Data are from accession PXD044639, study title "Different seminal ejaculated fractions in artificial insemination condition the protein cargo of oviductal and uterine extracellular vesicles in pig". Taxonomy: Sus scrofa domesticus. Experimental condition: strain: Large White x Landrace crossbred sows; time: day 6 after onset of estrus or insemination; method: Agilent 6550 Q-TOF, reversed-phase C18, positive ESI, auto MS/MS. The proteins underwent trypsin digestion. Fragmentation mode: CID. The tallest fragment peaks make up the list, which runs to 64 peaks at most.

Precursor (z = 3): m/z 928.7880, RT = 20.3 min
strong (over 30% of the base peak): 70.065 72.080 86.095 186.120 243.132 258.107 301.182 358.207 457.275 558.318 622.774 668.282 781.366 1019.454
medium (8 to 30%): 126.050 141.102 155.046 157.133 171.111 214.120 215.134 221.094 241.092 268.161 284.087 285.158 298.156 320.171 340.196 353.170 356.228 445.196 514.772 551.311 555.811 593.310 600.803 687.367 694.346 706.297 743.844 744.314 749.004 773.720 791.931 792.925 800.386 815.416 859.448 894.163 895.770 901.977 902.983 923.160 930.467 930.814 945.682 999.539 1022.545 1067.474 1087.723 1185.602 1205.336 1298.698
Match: HIDC[+57.0215]AAIYGNELEIGEALQETVGPGK (0.90)
Modifications: carbamidomethylation on C4 | Intensity explained: 44% | Cleavages seen: 12 of 25 | Observed mass: 2783.342 Da | Residues whose order the peaks leave open: H1-A6, Y8-E11, L12-E13, G15-E16, A17-L18, P24-K26
Fragment annotation: 301.182 (y3) | 358.207 (y4) | 457.275 (y5) | 558.318 (y6) | 687.367 (y7) | 815.416 (y8) | 999.539 (y10) | 1185.602 (y12) | 593.310 (y12^2) | 1298.698 (y13) | 668.282 (b6) | 781.366 (b7) | 622.774 (b11^2) | 743.844 (b13^2) | 800.386 (b14^2) | 340.196 (y4-18) | 258.107 (int(GEA)) | 70.065 (immonium P) | 72.080 (immonium V) | 86.095 (immonium L/I)